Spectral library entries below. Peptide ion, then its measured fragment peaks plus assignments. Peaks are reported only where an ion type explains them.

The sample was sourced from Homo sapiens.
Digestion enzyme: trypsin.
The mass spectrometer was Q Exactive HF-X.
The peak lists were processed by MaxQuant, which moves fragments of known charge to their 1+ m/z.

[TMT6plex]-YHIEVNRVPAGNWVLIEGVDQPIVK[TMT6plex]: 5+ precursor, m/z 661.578
101.072: 14 = immonium Q
102.056: 6 = immonium E
110.072: 9 = immonium H
136.076: 7 = immonium Y
159.092: 43 = immonium W
230.171: 40 = whole tag
300.156: 5 = internal-IEG
376.277: 47 = y1
393.235: 5 = b1
475.345: 62 = y2
530.293: 9 = b2
571.320: 4 = b7^2
588.430: 17 = y3
685.482: 56 = y4
772.422: 4 = b4
796.514: 4 = y5-NH3
1240.702: 7 = b8
1465.814: 6 = b11
1551.862: 7 = a12
1579.859: 100 = b12
1737.944: 54 = a13
1765.939: 84 = b13
1837.014: 8 = a14
1865.008: 56 = b14
1978.091: 38 = b15
2277.241: 3 = b18
Confidence: very strong